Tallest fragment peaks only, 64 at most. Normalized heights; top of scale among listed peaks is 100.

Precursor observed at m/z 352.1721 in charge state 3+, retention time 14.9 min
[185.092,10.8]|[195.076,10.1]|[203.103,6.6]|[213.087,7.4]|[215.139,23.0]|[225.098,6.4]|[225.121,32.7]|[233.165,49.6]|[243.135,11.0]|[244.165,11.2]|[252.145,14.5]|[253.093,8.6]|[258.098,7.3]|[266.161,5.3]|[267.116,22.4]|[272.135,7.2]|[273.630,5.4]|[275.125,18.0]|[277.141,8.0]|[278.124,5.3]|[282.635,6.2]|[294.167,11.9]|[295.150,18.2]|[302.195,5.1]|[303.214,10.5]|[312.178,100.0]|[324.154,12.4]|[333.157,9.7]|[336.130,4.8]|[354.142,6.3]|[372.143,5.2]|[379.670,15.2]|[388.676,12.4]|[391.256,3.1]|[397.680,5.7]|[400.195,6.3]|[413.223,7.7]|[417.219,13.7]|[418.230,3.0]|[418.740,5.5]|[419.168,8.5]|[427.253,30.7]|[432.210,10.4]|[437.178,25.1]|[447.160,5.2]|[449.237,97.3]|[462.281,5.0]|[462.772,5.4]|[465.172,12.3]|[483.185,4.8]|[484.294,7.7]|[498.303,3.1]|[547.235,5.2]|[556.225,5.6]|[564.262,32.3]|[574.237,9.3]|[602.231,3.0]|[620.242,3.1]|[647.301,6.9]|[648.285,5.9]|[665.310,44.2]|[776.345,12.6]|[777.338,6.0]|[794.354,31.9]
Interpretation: FIETDHHR [0.90]
Precursor error: -4.5 ppm
Backbone bonds with an ion: 5 of 7
Protein match: Dynein heavy chain (LMXM_13_1650, E9API9)
Species: Leishmania mexicana
Measured neutral mass: 1053.494 Da
Order not shown by the fragments: F1-I2, H7-R8
Fragment ions:
y2: 312.178
y3: 449.237
y3++: 225.121
y4: 564.262
y4++: 282.635
y5: 665.310
y5++: 333.157
y6: 794.354
y6++: 397.680
y2-H2O: 294.167
y2-NH3: 295.150
y3-NH3: 432.210
y4-NH3: 547.235
y4-H2O++: 273.630
y5-H2O: 647.301
y5-NH3: 648.285
y5-H2O++: 324.154
y6-H2O: 776.345
y6-H2O++: 388.676
a2: 233.165
internal IE-CO: 215.139
internal DH-CO: 225.098
internal IE: 243.135
internal DH: 253.093
internal HH: 275.125
internal TDH-H2O: 336.130
internal TDH: 354.142
internal ETDH: 483.185

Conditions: Organism(s): Leishmania mexicana MHOM/GT/2001/U1103. Experimental condition: strain: MHOM/GT/2001/U1103 Cas9 T7; material: flagellar skeletons (axonemes) of promastigotes; genotype: parental (Cas9 T7); extract: detergent- and salt-insoluble flagellar skeleton fraction. Peptides were produced with trypsin as the protease. Precursors were fragmented using HCD; instrument: Q Exactive.